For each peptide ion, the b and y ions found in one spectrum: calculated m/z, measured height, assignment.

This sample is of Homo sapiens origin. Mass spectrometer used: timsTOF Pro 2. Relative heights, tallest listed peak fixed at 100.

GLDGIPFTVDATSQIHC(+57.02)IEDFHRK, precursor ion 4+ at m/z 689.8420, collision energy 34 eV
286.140:16 <b3>
303.214:31 <y2>
343.161:73 <b4>
440.273:21 <y3>
456.245:33 <b5>
553.298:30 <b6>
587.341:100 <y4>
621.296:30 <y9^2>
702.368:23 <y5>
785.383:43 <y12^2>
831.411:24 <y6>
835.907:8 <y13^2>
871.426:22 <y14^2>
928.939:42 <y15^2>
944.495:47 <y7>
978.473:47 <y16^2>
1028.997:31 <y17^2>
1102.531:36 <y18^2>
1104.526:31 <y8>
1151.058:33 <y19^2>
1241.584:28 <y9>
1293.624:21 <y22^2>
1354.668:7 <y10>

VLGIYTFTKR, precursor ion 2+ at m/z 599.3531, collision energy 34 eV
270.181:41 <b3>
404.262:37 <y3>
551.330:90 <y4>
652.378:100 <y5>
815.441:71 <y6>
928.525:17 <y7>
985.547:69 <y8>
1098.631:24 <y9>

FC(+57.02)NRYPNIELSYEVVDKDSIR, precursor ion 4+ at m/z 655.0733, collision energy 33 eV
289.629:66 <b4^2>
308.106:17 <b2>
367.196:29 <y6^2>
375.235:30 <y3>
416.730:28 <y7^2>
419.687:45 <b6^2>
466.264:100 <y8^2>
476.708:19 <b7^2>
490.262:78 <y4>
530.785:36 <y9^2>
533.250:7 <b8^2>
578.250:7 <b4>
612.317:10 <y10^2>
618.357:6 <y5>
655.833:39 <y11^2>
712.375:14 <y12^2>
733.384:33 <y6>
741.314:30 <b5>
776.896:35 <y13^2>
832.452:28 <y7>
833.438:33 <y14^2>
931.521:7 <y8>
952.409:30 <b7>
1020.518:6 <y17^2>
1060.563:6 <y9>
1065.493:14 <b8>
1194.536:28 <b9>
1223.627:8 <y10>
1310.659:43 <y11>

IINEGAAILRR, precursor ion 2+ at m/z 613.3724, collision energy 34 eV
227.175:30 <b2>
341.218:29 <b3>
557.388:71 <y4>
628.425:100 <y5>
669.357:71 <b7>
699.462:26 <y6>
756.484:35 <y7>
999.569:15 <y9>
1051.626:29 <b10>

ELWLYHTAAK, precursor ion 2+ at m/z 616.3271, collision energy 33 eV
289.187:27 <y3>
390.235:69 <y4>
429.213:100 <b3>
527.294:100 <y5>
542.297:80 <b4>
690.357:74 <y6>
803.441:33 <y7>
989.520:29 <y8>
1014.504:26 <b8>

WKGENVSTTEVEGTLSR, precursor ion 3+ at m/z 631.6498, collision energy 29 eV
381.211:47 <y7^2>
476.283:40 <y4>
533.304:34 <y5>
590.296:40 <y11^2>
616.301:33 <b11^2>
662.347:100 <y6>
714.357:16 <b6>
761.415:8 <y7>
801.389:8 <b7>
816.399:46 <b15^2>
890.458:12 <y8>
991.505:37 <y9>

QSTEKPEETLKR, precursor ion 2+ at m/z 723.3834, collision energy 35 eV
317.146:55 <b3>
446.188:88 <b4>
517.346:98 <y4>
574.283:63 <b5>
646.388:45 <y5>
775.431:47 <y6>
872.484:20 <y7>
1000.579:43 <y8>
1129.621:100 <y9>
1143.553:22 <b10>